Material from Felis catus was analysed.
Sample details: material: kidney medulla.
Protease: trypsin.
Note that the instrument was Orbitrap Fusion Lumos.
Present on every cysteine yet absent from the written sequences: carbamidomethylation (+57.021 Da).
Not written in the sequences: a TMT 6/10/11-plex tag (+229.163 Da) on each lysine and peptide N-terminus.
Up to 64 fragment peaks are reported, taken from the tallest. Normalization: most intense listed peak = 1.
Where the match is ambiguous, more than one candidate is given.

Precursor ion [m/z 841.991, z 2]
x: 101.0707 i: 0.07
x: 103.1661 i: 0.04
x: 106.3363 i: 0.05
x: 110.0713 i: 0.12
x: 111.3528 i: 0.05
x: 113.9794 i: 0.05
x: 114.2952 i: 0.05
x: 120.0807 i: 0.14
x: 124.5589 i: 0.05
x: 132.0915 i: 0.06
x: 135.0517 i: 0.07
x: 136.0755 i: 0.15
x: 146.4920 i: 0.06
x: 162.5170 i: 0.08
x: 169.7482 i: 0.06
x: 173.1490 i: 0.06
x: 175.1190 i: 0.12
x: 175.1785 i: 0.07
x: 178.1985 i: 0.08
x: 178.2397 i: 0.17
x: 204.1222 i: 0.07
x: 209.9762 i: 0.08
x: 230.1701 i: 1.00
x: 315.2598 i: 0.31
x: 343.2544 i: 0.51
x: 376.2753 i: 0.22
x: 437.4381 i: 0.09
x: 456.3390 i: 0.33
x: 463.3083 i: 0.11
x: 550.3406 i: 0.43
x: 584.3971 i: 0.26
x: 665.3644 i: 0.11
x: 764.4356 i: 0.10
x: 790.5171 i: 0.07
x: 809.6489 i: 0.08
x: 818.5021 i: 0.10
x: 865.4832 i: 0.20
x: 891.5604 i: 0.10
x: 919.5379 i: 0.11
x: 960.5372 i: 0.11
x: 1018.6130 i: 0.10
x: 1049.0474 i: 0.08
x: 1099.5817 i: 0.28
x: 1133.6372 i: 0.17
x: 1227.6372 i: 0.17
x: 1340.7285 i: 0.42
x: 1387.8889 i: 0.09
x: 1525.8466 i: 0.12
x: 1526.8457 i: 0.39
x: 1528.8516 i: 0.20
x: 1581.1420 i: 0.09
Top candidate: ILQSFTVDSSK (0.99)
Explained intensity: 63%
Cleavages seen: 9 of 10
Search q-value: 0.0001
Species: Felis catus
Matched peaks:
* 101.0707 = Q immonium
* 120.0807 = F immonium
* 230.1701 = cleaved tag
* 315.2598 = a1
* 343.2544 = b1
* 376.2753 = y1
* 456.3390 = b2
* 463.3083 = y2
* 550.3406 = y3
* 584.3971 = b3
* 665.3644 = y4
* 764.4356 = y5
* 818.5021 = b5
* 865.4832 = y6
* 919.5379 = b6
* 1018.6130 = b7
* 1099.5817 = y8
* 1133.6372 = b8
* 1227.6372 = y9
* 1340.7285 = y10